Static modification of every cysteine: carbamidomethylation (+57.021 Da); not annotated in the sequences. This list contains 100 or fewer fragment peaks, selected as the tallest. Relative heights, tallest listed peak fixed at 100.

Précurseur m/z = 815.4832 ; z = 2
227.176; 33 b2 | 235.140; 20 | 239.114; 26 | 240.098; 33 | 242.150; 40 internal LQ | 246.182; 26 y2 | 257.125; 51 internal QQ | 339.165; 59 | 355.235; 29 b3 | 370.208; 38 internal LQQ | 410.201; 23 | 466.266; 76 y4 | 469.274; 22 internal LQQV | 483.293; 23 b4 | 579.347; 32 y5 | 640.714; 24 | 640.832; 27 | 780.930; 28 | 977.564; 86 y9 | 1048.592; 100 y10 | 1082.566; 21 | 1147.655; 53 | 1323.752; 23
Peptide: ILQQVAGVEIIGYVK (confidence 99%)
Mods: none; Formula: C76H128N18O21; Precursor mass error: +1.0 ppm; Bonds covered: 8 of 14; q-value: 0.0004; Protein match: Chorismate synthase (aroC, B1XIM6); Residues whose order the peaks leave open: G7-I10, G12-Y13, V14-K15

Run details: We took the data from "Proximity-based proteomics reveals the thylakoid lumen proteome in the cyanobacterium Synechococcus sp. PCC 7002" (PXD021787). The study covers Synechococcus sp. and Picosynechococcus sp. PCC 7002. Sample conditions: strain: PCC 7002; material: cells; medium: A+ medium, 37 °C, continuous light; treatment: biotin-phenol 2.5 mM 30 min then H2O2 10 mM 1 min (APEX2 labelling); extract: streptavidin enrichment of biotinylated proteins, on-bead trypsin digest. Enzymatic digestion was performed using trypsin. Mass spectrometer used: Q Exactive HF-X. The peak lists were processed by MaxQuant, which moves fragments of known charge to their 1+ m/z.